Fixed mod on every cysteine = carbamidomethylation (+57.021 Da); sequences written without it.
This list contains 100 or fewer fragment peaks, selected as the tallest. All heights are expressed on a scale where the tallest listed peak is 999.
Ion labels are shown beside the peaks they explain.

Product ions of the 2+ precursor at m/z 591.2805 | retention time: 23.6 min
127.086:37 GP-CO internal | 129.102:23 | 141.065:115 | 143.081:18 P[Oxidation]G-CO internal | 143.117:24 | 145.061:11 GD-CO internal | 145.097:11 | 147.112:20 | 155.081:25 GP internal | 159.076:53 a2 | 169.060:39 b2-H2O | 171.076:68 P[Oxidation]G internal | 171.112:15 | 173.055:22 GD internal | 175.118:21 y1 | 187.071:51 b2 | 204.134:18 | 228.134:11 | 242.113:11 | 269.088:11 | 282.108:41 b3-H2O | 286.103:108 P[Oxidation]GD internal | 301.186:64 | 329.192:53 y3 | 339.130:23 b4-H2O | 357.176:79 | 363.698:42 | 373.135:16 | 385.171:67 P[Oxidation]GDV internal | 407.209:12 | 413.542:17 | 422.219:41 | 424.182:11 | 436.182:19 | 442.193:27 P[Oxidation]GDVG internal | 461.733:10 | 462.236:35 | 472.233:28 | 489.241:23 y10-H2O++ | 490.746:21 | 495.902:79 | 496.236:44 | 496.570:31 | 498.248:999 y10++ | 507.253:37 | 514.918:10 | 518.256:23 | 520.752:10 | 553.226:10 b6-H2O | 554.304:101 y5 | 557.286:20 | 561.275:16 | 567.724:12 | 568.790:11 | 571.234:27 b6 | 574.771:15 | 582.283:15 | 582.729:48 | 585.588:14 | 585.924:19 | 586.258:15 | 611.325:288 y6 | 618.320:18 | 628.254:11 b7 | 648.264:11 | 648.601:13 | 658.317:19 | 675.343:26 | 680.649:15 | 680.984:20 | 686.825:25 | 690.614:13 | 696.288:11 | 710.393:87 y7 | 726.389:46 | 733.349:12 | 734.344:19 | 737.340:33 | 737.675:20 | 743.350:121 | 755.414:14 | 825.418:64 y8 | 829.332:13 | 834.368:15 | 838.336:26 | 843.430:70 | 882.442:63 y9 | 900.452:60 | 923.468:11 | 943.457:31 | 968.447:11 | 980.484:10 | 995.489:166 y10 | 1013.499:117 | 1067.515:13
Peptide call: GEP[Oxidation]GDVGPQGPR
Confidence: 90%
PTMs: oxidation on P3 | Formula: C48H76N16O19 | Error: -0.7 ppm | Matched intensity: 57% | Bond coverage: 8 of 11 | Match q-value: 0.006 | Protein: Collagen alpha-1(V) chain (COL5A1, P20908) | Residues: 583-594 | Organism: Homo sapiens

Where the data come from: This sample is of Homo sapiens origin. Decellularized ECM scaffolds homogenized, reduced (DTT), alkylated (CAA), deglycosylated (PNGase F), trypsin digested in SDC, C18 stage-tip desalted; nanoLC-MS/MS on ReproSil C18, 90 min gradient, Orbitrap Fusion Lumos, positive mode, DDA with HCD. Digestion of the proteins employed trypsin. Instrument and fragmentation method: Orbitrap Fusion Lumos, HCD.